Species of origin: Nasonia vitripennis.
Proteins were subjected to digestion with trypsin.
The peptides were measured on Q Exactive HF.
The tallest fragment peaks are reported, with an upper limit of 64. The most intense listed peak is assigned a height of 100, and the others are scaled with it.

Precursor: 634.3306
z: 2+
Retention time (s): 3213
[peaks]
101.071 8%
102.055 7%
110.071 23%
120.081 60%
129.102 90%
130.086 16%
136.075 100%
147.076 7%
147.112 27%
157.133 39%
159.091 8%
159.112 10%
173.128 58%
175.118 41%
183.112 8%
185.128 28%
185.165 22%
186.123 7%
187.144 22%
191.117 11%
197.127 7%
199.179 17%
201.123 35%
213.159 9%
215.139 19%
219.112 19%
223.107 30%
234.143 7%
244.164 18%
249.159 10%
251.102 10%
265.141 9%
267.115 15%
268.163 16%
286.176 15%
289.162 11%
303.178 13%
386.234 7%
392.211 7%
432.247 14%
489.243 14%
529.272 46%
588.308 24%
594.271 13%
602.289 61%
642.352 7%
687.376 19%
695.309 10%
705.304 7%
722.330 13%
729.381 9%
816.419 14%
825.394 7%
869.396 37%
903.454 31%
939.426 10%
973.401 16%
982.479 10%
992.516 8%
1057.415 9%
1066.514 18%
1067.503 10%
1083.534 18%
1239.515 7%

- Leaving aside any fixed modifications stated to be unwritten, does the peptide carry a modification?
  No, there is none to report.

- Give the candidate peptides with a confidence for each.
  AITLFQSDTGSK (99%)

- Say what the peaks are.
  101.071: Imm-Q, 120.081: Imm-F, 129.102: y1-H2O, 130.086: y1-NH3, 147.112: y1, 157.133: a2, 185.128: b2, 234.143: y2, 268.163: b3-H2O, 286.176: b3, 392.211: y4, 594.271: y6, 705.304: y7-NH3, 722.330: y7, 869.396: y8, 982.479: y9, 1083.534: y10

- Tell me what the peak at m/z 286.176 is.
  It is b3 at m/z 286.176: the first 3 residues (AIT), charge 1+.